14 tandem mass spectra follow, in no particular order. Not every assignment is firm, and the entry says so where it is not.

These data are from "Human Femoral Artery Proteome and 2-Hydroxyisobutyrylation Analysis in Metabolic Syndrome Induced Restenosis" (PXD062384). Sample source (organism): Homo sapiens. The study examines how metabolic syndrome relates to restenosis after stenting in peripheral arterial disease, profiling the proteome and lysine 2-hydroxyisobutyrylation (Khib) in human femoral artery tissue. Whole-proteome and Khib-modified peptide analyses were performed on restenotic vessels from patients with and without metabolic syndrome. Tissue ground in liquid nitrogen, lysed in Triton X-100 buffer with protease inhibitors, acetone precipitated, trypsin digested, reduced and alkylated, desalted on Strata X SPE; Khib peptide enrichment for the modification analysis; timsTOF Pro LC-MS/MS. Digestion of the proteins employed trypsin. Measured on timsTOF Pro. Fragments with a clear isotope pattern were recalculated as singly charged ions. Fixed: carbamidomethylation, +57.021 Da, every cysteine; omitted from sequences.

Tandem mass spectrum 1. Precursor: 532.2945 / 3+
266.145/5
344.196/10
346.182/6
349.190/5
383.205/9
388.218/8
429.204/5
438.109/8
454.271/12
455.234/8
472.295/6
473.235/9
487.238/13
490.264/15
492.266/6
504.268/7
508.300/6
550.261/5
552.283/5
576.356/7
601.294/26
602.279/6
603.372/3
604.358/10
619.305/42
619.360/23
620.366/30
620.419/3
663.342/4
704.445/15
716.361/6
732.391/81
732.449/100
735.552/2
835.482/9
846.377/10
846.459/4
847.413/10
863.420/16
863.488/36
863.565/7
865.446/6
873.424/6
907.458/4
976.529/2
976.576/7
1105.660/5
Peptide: unassigned

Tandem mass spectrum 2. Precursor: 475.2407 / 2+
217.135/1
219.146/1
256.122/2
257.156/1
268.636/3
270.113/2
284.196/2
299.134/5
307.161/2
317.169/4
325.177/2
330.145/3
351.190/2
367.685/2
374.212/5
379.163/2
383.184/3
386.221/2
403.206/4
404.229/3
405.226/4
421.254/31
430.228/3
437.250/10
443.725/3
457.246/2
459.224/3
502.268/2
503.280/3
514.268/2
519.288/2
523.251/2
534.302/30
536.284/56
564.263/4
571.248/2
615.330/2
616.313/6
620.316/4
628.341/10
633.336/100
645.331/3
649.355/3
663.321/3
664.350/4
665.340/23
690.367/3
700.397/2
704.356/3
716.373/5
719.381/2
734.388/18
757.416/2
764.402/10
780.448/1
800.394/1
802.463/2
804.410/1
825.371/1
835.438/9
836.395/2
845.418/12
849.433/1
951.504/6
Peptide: not identified

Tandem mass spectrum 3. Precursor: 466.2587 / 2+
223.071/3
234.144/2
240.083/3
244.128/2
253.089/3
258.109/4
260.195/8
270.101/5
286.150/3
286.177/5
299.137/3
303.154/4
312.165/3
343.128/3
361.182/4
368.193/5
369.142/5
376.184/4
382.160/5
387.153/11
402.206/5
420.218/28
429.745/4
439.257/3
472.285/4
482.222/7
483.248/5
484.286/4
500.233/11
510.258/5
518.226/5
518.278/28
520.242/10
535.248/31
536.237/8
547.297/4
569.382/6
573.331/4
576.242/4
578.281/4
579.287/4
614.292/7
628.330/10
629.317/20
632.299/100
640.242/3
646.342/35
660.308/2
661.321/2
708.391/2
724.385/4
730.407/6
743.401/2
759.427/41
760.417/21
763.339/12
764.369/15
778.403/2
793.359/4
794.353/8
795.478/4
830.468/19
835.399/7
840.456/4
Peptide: TALQEEIK
Certainty: 0.90
Modifications: none | Precursor mass error: +0.7 ppm | Bonds covered: 5 of 7 | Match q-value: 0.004 | Stretches of unproven order: I7-K8
Annotated peaks:
223.071/3 "n/a"
234.144/2 "n/a"
240.083/3 "n/a"
244.128/2 "n/a"
253.089/3 "n/a"
258.109/4 "n/a"
260.195/8 "y2+"
270.101/5 "n/a"
286.150/3 "n/a"
286.177/5 "b3+"
299.137/3 "n/a"
303.154/4 "n/a"
312.165/3 "n/a"
343.128/3 "n/a"
361.182/4 "n/a"
368.193/5 "n/a"
369.142/5 "internal-QEE-H2O"
376.184/4 "n/a"
382.160/5 "n/a"
387.153/11 "internal-QEE"
402.206/5 "n/a"
420.218/28 "n/a"
429.745/4 "n/a"
439.257/3 "n/a"
472.285/4 "n/a"
482.222/7 "n/a"
483.248/5 "n/a"
484.286/4 "n/a"
500.233/11 "internal-LQEE"
510.258/5 "n/a"
518.226/5 "n/a"
518.278/28 "y4+"
520.242/10 "n/a"
535.248/31 "n/a"
536.237/8 "n/a"
547.297/4 "n/a"
569.382/6 "n/a"
573.331/4 "n/a"
576.242/4 "n/a"
578.281/4 "n/a"
579.287/4 "n/a"
614.292/7 "n/a"
628.330/10 "y5-H2O+"
629.317/20 "y5-NH3+"
632.299/100 "n/a"
640.242/3 "n/a"
646.342/35 "y5+"
660.308/2 "n/a"
661.321/2 "n/a"
708.391/2 "n/a"
724.385/4 "n/a"
730.407/6 "n/a"
743.401/2 "n/a"
759.427/41 "y6+"
760.417/21 "n/a"
763.339/12 "n/a"
764.369/15 "n/a"
778.403/2 "n/a"
793.359/4 "n/a"
794.353/8 "n/a"
795.478/4 "n/a"
830.468/19 "y7+"
835.399/7 "n/a"
840.456/4 "n/a"

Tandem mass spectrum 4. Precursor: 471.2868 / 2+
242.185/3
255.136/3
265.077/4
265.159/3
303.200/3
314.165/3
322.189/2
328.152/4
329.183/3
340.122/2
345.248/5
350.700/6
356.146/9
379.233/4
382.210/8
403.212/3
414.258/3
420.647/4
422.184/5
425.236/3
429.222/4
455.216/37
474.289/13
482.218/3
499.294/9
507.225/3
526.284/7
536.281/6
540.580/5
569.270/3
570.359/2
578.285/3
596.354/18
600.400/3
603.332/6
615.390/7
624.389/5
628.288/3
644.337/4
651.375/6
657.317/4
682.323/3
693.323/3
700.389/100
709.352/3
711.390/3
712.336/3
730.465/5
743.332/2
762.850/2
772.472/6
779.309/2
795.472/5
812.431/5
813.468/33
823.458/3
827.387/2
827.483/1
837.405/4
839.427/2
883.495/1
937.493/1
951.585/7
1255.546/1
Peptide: KLPEEVVK
Certainty: 0.90
Modifications: none | Precursor mass error: -0.3 ppm | Bonds covered: 5 of 7 | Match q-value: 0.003 | From protein: U5 small nuclear ribonucleoprotein 200 kDa helicase (SNRNP200, O75643) | Stretches of unproven order: V6-K8
Annotated peaks:
242.185/3 "b2+"
255.136/3 "n/a"
265.077/4 "n/a"
265.159/3 "n/a"
303.200/3 "n/a"
314.165/3 "n/a"
322.189/2 "n/a"
328.152/4 "n/a"
329.183/3 "n/a"
340.122/2 "n/a"
345.248/5 "y3+"
350.700/6 "y6++"
356.146/9 "internal-PEE"
379.233/4 "n/a"
382.210/8 "n/a"
403.212/3 "n/a"
414.258/3 "n/a"
420.647/4 "n/a"
422.184/5 "n/a"
425.236/3 "n/a"
429.222/4 "n/a"
455.216/37 "n/a"
474.289/13 "y4+"
482.218/3 "n/a"
499.294/9 "n/a"
507.225/3 "n/a"
526.284/7 "n/a"
536.281/6 "n/a"
540.580/5 "n/a"
569.270/3 "n/a"
570.359/2 "n/a"
578.285/3 "n/a"
596.354/18 "n/a"
600.400/3 "n/a"
603.332/6 "y5+"
615.390/7 "n/a"
624.389/5 "n/a"
628.288/3 "n/a"
644.337/4 "n/a"
651.375/6 "n/a"
657.317/4 "n/a"
682.323/3 "n/a"
693.323/3 "n/a"
700.389/100 "y6+"
709.352/3 "n/a"
711.390/3 "n/a"
712.336/3 "n/a"
730.465/5 "n/a"
743.332/2 "n/a"
762.850/2 "n/a"
772.472/6 "n/a"
779.309/2 "n/a"
795.472/5 "n/a"
812.431/5 "n/a"
813.468/33 "y7+"
823.458/3 "n/a"
827.387/2 "n/a"
827.483/1 "n/a"
837.405/4 "n/a"
839.427/2 "n/a"
883.495/1 "n/a"
937.493/1 "n/a"
951.585/7 "n/a"
1255.546/1 "n/a"

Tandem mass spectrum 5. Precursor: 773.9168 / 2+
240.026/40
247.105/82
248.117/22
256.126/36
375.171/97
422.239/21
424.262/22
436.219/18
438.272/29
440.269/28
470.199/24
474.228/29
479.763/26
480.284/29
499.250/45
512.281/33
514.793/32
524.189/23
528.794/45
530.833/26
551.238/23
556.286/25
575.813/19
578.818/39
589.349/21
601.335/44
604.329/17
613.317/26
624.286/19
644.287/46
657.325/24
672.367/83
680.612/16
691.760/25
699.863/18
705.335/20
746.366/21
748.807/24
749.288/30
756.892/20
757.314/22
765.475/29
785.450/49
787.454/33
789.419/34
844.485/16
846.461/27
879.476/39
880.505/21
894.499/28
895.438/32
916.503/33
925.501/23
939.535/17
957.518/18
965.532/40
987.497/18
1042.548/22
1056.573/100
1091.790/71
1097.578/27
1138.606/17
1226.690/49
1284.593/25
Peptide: no peptide assigned

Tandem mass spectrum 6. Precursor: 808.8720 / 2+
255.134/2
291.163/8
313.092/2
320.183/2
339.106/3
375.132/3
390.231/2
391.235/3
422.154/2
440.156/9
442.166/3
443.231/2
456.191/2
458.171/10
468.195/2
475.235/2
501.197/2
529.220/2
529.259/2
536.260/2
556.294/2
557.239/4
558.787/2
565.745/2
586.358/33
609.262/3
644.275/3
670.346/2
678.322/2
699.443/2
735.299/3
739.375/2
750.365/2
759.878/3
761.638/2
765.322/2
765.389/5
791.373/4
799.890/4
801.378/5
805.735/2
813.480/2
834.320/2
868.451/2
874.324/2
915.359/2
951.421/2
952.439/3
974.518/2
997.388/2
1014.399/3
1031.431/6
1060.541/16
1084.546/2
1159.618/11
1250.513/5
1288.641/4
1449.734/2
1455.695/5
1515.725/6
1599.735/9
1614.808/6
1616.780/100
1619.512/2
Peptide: no confident match

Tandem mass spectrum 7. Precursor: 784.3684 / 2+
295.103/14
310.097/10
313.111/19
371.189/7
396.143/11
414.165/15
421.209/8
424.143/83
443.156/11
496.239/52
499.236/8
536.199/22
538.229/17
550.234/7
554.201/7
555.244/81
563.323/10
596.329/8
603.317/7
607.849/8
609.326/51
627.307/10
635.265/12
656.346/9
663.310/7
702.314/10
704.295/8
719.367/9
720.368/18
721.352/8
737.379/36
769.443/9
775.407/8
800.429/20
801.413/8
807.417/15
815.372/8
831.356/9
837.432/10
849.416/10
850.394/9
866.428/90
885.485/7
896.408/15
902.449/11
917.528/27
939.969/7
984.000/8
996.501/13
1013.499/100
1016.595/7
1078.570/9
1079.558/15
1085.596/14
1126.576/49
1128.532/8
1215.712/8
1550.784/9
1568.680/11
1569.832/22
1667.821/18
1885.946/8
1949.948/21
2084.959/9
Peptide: DNPDLFAMMEKTR
Certainty: 0.50
Annotated peaks:
295.103/14 "n/a"
310.097/10 "n/a"
313.111/19 "n/a"
371.189/7 "n/a"
396.143/11 "n/a"
414.165/15 "n/a"
421.209/8 "n/a"
424.143/83 "n/a"
443.156/11 "n/a"
496.239/52 "n/a"
499.236/8 "n/a"
536.199/22 "n/a"
538.229/17 "n/a"
550.234/7 "n/a"
554.201/7 "n/a"
555.244/81 "b5+"
563.323/10 "n/a"
596.329/8 "n/a"
603.317/7 "n/a"
607.849/8 "n/a"
609.326/51 "n/a"
627.307/10 "n/a"
635.265/12 "n/a"
656.346/9 "n/a"
663.310/7 "n/a"
702.314/10 "b6+"
704.295/8 "n/a"
719.367/9 "n/a"
720.368/18 "n/a"
721.352/8 "n/a"
737.379/36 "n/a"
769.443/9 "n/a"
775.407/8 "n/a"
800.429/20 "n/a"
801.413/8 "n/a"
807.417/15 "n/a"
815.372/8 "n/a"
831.356/9 "n/a"
837.432/10 "n/a"
849.416/10 "n/a"
850.394/9 "n/a"
866.428/90 "y7+"
885.485/7 "n/a"
896.408/15 "n/a"
902.449/11 "n/a"
917.528/27 "n/a"
939.969/7 "n/a"
984.000/8 "n/a"
996.501/13 "n/a"
1013.499/100 "y8+"
1016.595/7 "n/a"
1078.570/9 "n/a"
1079.558/15 "n/a"
1085.596/14 "n/a"
1126.576/49 "y9+"
1128.532/8 "n/a"
1215.712/8 "n/a"
1550.784/9 "n/a"
1568.680/11 "n/a"
1569.832/22 "n/a"
1667.821/18 "n/a"
1885.946/8 "n/a"
1949.948/21 "n/a"
2084.959/9 "n/a"

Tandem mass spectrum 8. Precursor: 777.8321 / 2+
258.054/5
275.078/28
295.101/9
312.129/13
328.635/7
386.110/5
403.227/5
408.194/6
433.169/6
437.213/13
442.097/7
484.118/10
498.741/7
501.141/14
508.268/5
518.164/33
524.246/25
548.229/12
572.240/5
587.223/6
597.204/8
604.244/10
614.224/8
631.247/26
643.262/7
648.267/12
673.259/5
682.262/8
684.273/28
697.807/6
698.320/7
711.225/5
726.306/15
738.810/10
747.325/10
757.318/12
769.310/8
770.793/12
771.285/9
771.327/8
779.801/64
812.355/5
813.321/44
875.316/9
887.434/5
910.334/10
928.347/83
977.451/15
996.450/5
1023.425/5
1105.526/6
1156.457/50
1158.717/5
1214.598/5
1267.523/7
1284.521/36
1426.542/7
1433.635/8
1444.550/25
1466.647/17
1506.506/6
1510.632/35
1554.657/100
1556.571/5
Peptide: no confident match

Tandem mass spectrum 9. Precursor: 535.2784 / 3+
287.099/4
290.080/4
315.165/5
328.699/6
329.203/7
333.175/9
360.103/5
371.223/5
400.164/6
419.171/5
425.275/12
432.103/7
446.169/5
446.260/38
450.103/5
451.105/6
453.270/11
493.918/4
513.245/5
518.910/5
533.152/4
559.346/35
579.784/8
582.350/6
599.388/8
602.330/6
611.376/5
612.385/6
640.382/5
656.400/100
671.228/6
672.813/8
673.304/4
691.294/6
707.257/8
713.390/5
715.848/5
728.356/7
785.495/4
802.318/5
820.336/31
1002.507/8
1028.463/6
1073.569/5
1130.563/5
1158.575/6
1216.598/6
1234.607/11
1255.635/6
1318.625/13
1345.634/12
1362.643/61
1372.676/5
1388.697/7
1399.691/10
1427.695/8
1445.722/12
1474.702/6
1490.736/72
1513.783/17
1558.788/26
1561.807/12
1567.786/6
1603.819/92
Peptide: unassigned

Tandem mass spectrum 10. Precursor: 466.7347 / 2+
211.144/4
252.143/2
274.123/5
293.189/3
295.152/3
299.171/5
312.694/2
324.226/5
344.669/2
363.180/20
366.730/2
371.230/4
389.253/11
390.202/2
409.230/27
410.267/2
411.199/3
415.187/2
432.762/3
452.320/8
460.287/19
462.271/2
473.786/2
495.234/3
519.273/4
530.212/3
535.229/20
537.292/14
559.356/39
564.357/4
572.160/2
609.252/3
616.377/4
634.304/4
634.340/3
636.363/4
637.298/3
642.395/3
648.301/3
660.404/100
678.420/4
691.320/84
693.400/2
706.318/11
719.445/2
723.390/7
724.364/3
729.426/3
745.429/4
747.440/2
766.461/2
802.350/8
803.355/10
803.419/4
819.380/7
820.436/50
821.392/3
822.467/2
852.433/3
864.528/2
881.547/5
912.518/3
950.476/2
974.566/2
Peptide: none found

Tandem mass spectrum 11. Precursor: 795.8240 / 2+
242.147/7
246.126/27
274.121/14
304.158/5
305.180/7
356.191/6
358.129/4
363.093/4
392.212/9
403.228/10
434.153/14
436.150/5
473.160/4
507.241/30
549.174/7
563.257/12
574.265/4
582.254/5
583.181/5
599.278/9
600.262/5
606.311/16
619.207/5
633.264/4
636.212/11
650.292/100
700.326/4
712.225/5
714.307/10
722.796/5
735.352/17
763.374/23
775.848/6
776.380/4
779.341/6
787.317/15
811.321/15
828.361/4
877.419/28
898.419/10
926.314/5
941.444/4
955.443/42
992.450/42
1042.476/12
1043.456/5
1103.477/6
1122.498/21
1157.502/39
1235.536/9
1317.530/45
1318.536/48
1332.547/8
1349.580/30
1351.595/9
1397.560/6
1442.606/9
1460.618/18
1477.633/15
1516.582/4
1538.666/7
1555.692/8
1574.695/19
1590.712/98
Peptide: no confident match

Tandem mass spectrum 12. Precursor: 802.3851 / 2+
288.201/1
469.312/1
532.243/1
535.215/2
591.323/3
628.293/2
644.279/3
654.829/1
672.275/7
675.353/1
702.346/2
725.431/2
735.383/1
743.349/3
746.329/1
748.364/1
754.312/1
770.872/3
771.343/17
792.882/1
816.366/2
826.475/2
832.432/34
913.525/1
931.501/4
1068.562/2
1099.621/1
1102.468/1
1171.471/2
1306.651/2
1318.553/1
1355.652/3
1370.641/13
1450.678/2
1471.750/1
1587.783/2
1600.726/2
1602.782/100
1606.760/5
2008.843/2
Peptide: unassigned

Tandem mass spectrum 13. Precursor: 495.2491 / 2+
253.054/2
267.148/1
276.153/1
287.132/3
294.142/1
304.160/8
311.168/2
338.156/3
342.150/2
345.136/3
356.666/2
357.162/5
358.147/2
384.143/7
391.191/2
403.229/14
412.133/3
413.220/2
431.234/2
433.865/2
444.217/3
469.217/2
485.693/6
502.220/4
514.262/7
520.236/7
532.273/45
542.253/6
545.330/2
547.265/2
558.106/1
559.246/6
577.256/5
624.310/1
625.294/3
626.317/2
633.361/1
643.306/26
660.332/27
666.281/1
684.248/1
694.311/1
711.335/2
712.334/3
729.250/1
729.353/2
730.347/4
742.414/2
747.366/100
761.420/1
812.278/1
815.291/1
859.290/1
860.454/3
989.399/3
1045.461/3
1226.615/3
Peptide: ELSQEVER
Certainty: 0.99
Modifications: none | Precursor mass error: +1.1 ppm | Bonds covered: 6 of 7 | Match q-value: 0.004 | From protein: Filamin A-interacting protein 1-like (FILIP1L, Q4L180) | Stretches of unproven order: E7-R8
Annotated peaks:
253.054/2 "n/a"
267.148/1 "n/a"
276.153/1 "n/a"
287.132/3 "y2-NH3+"
294.142/1 "n/a"
304.160/8 "y2+"
311.168/2 "n/a"
338.156/3 "n/a"
342.150/2 "n/a"
345.136/3 "n/a"
356.666/2 "n/a"
357.162/5 "n/a"
358.147/2 "n/a"
384.143/7 "n/a"
391.191/2 "n/a"
403.229/14 "y3+"
412.133/3 "n/a"
413.220/2 "n/a"
431.234/2 "n/a"
433.865/2 "n/a"
444.217/3 "n/a"
469.217/2 "n/a"
485.693/6 "n/a"
502.220/4 "n/a"
514.262/7 "y4-H2O+"
520.236/7 "n/a"
532.273/45 "y4+"
542.253/6 "n/a"
545.330/2 "n/a"
547.265/2 "n/a"
558.106/1 "n/a"
559.246/6 "n/a"
577.256/5 "n/a"
624.310/1 "n/a"
625.294/3 "n/a"
626.317/2 "n/a"
633.361/1 "n/a"
643.306/26 "y5-NH3+"
660.332/27 "y5+"
666.281/1 "n/a"
684.248/1 "n/a"
694.311/1 "n/a"
711.335/2 "n/a"
712.334/3 "n/a"
729.250/1 "n/a"
729.353/2 "y6-H2O+"
730.347/4 "y6-NH3+"
742.414/2 "n/a"
747.366/100 "y6+"
761.420/1 "n/a"
812.278/1 "n/a"
815.291/1 "n/a"
859.290/1 "n/a"
860.454/3 "y7+"
989.399/3 "n/a"
1045.461/3 "n/a"
1226.615/3 "n/a"

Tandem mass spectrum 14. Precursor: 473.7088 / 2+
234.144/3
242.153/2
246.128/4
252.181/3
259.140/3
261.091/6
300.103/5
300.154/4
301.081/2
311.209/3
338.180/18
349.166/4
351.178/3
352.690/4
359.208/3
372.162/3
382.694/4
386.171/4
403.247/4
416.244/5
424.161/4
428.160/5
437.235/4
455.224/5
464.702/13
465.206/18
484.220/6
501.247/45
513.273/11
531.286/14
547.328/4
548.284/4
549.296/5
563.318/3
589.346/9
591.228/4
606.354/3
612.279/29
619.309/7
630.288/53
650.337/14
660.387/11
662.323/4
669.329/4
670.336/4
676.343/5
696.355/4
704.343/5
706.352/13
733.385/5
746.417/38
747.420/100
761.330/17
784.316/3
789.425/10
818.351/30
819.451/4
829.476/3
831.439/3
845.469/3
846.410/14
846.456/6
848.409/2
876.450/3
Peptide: QGMEYYR
Certainty: 0.95
Modifications: none | Precursor mass error: +1.7 ppm | Bonds covered: 5 of 6 | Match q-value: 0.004 | From protein: Acylamino-acid-releasing enzyme (APEH, P13798) | Stretches of unproven order: Y6-R7
Annotated peaks:
234.144/3 "n/a"
242.153/2 "n/a"
246.128/4 "n/a"
252.181/3 "n/a"
259.140/3 "n/a"
261.091/6 "n/a"
300.103/5 "b3-NH3+"
300.154/4 "n/a"
301.081/2 "n/a"
311.209/3 "n/a"
338.180/18 "y2+"
349.166/4 "n/a"
351.178/3 "n/a"
352.690/4 "n/a"
359.208/3 "n/a"
372.162/3 "y5-H2O++"
382.694/4 "n/a"
386.171/4 "n/a"
403.247/4 "n/a"
416.244/5 "n/a"
424.161/4 "n/a"
428.160/5 "b4-H2O+"
437.235/4 "n/a"
455.224/5 "n/a"
464.702/13 "precursor-H2O++"
465.206/18 "n/a"
484.220/6 "y3-NH3+"
501.247/45 "y3+"
513.273/11 "n/a"
531.286/14 "n/a"
547.328/4 "n/a"
548.284/4 "n/a"
549.296/5 "n/a"
563.318/3 "n/a"
589.346/9 "n/a"
591.228/4 "b5-H2O+"
606.354/3 "n/a"
612.279/29 "y4-H2O+"
619.309/7 "n/a"
630.288/53 "y4+"
650.337/14 "n/a"
660.387/11 "n/a"
662.323/4 "n/a"
669.329/4 "n/a"
670.336/4 "n/a"
676.343/5 "n/a"
696.355/4 "n/a"
704.343/5 "n/a"
706.352/13 "n/a"
733.385/5 "n/a"
746.417/38 "n/a"
747.420/100 "n/a"
761.330/17 "y5+"
784.316/3 "n/a"
789.425/10 "n/a"
818.351/30 "y6+"
819.451/4 "n/a"
829.476/3 "n/a"
831.439/3 "n/a"
845.469/3 "n/a"
846.410/14 "n/a"
846.456/6 "n/a"
848.409/2 "n/a"
876.450/3 "n/a"